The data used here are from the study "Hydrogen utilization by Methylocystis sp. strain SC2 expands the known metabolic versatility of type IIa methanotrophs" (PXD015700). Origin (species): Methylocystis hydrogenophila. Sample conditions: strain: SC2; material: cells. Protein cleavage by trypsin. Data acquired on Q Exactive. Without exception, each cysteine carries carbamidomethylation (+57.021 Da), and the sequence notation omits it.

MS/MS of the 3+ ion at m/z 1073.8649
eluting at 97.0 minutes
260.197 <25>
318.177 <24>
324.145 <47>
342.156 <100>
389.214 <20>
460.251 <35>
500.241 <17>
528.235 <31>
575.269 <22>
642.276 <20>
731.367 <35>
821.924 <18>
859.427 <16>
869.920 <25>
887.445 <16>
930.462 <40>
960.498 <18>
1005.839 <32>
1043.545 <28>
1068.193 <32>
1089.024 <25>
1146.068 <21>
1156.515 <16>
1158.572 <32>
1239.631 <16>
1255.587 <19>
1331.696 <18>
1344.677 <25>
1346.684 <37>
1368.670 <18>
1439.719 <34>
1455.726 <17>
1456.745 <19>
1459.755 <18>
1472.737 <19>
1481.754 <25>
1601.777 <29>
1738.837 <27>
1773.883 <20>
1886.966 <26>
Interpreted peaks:
  318.177 y3 +GNK
  389.214 y4 +A
  460.251 y5 +A
  731.367 y8 +GVD
  859.427 y9 +Q
  930.462 y10 +A
  1043.545 y11 +I
  1158.572 y12 +D
  1344.677 y14 +SV
  1472.737 y15 +Q
  1601.777 y16 +E
  1738.837 y17 +H
  869.920 y17^2
  1346.684 y26^2
  1439.719 y27^2 +W
  1005.839 y28^3 +H
  342.156 b3 +GFH
  528.235 b4 +W
  642.276 b5 +N
  1156.515 b10
  1255.587 b11 +V
  1368.670 b12 +L
  1481.754 b13 +L
  1089.024 b19^2
  1239.631 y13-H2O
  324.145 b3-H2O
  500.241 a4
  1068.193 p-NH3^3
Putative IDs:
  GFHWNTANVEVLLHEQSVDIAQGVDAAGNK, probability 0.99
Modified residues: none
Mass error: -0.5 ppm
Share of listed intensity explained: 78%
Bonds covered: 19 of 29
Neutral mass: 3218.573 Da
Order not fixed by the main ion series: G1-F2, T6-E10, S17-V18, G23-D25, G28-K30